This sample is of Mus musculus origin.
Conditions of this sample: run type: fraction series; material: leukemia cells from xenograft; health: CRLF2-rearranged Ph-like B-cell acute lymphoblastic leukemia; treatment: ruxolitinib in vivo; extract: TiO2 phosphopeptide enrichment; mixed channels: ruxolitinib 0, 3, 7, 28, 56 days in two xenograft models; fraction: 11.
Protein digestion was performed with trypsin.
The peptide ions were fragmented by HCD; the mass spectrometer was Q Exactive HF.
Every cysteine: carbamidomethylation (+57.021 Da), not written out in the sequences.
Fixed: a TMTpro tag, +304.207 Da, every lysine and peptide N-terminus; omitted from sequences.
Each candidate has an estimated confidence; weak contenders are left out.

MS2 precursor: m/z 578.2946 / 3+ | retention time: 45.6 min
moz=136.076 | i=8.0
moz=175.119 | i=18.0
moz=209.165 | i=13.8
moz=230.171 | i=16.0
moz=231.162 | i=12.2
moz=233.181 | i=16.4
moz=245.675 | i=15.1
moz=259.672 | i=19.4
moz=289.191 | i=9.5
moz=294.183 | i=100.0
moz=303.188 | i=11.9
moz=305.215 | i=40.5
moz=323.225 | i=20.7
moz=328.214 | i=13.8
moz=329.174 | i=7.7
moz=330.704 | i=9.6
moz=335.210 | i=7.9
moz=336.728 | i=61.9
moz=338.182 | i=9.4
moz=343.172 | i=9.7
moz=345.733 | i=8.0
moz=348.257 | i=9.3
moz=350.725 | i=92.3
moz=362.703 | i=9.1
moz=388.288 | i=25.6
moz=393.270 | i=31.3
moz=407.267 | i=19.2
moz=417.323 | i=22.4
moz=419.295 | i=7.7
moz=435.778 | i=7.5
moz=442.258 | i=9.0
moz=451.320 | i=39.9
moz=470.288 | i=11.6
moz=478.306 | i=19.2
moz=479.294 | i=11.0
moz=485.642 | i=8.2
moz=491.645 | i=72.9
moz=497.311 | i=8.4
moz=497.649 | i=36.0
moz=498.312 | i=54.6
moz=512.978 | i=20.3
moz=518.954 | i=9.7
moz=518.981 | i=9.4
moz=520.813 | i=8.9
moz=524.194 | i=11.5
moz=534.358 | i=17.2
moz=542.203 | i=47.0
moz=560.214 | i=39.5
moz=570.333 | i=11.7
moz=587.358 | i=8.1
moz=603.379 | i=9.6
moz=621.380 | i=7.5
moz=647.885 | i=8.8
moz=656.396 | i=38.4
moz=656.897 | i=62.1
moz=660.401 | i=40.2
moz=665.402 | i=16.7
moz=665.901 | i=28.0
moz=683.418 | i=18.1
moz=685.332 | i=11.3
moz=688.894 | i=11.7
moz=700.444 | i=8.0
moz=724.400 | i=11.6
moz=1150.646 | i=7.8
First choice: RGS(+79.97)LLGS(+79.97)M(+15.99)K
Posterior probability: 0.99
Calculated monoisotopic mass: 1731.8641 Da
Mass error: -1.2 ppm
Share of listed intensity explained: 29%
Bonds covered: 4 of 8
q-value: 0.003
Source protein: Junctophilin-1 (Jph1, Q9ET80)
Residues: 214-222
Protein's organism: Mus musculus
Precursor neutral mass: 1731.862 Da
Order taken from the database: L4-M8
Fragment matches: 231.162 -> b1 2+, 259.672 -> b2 2+, 294.183 -> b3-H3PO4 2+, 305.215 -> cleaved tag, 343.172 -> b3 2+, 350.725 -> b4-H3PO4 2+, 362.703 -> y4-H3PO4 2+, 407.267 -> b5-H3PO4 2+, 435.778 -> b6-H3PO4 2+, 451.320 -> y1, 534.358 -> y2-CH4SO, 587.358 -> b3-H3PO4, 685.332 -> b3, 700.444 -> b4-H3PO4, 724.400 -> y4-H3PO4